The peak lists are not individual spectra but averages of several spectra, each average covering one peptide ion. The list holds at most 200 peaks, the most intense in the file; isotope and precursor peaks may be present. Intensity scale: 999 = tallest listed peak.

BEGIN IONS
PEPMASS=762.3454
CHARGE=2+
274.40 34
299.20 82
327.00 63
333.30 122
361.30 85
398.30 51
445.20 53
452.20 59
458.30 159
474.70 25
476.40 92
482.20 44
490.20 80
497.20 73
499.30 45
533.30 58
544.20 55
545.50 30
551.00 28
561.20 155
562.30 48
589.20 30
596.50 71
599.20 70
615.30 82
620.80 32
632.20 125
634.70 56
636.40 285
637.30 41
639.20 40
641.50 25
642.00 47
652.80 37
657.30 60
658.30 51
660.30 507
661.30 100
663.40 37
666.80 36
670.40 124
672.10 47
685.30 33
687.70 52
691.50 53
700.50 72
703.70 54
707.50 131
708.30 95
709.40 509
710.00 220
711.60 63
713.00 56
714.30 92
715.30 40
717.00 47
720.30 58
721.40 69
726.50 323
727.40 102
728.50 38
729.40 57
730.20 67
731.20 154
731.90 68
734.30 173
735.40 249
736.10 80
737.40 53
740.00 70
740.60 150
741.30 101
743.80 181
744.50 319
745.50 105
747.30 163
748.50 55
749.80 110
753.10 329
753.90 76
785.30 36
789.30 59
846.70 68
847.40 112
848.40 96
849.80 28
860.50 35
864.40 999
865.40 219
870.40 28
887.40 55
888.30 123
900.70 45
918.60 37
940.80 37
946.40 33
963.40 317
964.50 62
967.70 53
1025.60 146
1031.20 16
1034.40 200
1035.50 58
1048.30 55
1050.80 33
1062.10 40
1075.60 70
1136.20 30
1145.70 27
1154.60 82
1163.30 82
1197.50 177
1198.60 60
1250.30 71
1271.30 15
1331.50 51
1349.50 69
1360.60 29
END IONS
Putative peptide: YYYAVVEC(cam)DSVR, probability 0.99
Mods: carbamidomethylation on C8
Chemical formula: C68H98N16O22S
Calculated monoisotopic mass: 1522.6762 Da
Bond coverage: 8 of 11
Protein match: Pre-rRNA-processing protein esf1 (esf1, O74828)
Position in protein: 296-307
Species: Schizosaccharomyces pombe
Order not shown by the fragments: V6-E7, C8-D9, S10-V11
Marked peaks: {"864.40": "y7", "660.30": "b5", "753.10": "precursor-H2O++", "963.40": "y8", "865.40": "y7 isotope", "1034.40": "y9", "1197.50": "y10", "747.30": "y6-H2O", "561.20": "b4", "632.20": "a5", "888.30": "b7", "847.40": "y7-NH3", "741.30": "b6-H2O", "661.30": "b5 isotope", "361.30": "y3", "1163.30": "b9", "299.20": "a2", "490.20": "b3", "1349.50": "b11", "327.00": "b2", "964.50": "y8 isotope", "1198.60": "y10 isotope", "1035.50": "y9 isotope", "1331.50": "b11-H2O", "562.30": "b4 isotope", "946.40": "y8-NH3", "1360.60": "y11", "870.40": "b7-H2O"}

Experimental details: Sample species: Schizosaccharomyces pombe. The data were collected using CID fragmentation. Fragment tolerance: 0.5 m/z.